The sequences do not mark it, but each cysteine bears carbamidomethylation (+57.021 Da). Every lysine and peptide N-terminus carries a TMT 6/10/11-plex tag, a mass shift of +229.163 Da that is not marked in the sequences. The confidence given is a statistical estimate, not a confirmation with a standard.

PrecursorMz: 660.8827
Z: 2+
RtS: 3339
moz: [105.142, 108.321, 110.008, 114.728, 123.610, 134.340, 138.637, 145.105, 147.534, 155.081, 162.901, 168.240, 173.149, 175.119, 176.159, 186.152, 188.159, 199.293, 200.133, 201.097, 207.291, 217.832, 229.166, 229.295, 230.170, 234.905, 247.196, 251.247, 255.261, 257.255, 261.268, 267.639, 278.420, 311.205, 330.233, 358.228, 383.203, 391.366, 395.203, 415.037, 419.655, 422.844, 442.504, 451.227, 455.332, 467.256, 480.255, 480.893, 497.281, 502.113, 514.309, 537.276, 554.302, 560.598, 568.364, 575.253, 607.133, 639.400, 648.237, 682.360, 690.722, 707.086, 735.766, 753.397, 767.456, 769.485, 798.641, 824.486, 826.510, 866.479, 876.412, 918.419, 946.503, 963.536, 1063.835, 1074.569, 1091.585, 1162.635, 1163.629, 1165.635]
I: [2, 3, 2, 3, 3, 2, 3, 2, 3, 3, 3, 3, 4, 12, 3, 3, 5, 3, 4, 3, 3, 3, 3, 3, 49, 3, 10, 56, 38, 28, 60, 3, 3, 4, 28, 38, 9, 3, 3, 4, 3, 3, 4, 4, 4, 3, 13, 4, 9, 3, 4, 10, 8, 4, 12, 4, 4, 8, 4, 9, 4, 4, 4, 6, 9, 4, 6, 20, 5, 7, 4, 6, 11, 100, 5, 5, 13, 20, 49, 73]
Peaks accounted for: {"175.119": "y1", "497.281": "y4", "554.302": "y5", "682.360": "y6", "753.397": "y7", "866.479": "y8", "963.536": "y9", "358.228": "b1", "568.364": "b3", "639.400": "b4", "767.456": "b5", "824.486": "b6", "383.203": "y3-NH3", "480.255": "y4-NH3", "537.276": "y5-NH3", "946.503": "y9-NH3", "330.233": "a1", "467.256": "internal PLAQG", "230.170": "intact tag"}
Suggested sequence: QPLAQGPPQR (confidence 0.99)
Chemical formula: C55[13C]4H98N17[15N]O16
Monoisotopic mass: 1319.7513 Da
Mass error: -0.3 ppm
Bond coverage: 7 of 9
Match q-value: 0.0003
Protein match: Uncharacterized protein (AM593_08280, A0A3L5TT80)
Position in protein: 35-44
Taxon: Mytilus galloprovincialis
Precursor neutral mass: 1319.751 Da
Stretches of unproven order: P7-Q9

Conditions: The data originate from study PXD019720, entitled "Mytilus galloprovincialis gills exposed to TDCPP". This sample is of Mytilus galloprovincialis origin. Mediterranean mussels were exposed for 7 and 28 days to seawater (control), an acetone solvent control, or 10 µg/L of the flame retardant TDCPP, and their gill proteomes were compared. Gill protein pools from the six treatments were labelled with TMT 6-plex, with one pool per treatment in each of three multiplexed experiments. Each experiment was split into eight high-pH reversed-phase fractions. Recorded for this sample: run type: fraction series; material: gills; mixed conditions: control, solvent control (acetone) and TDCPP 10 µg/L at 7 and 28 days; extract: high pH reversed-phase peptide fraction; fraction: fraction 5. Digestion was done with trypsin. Recorded on LTQ Orbitrap Elite.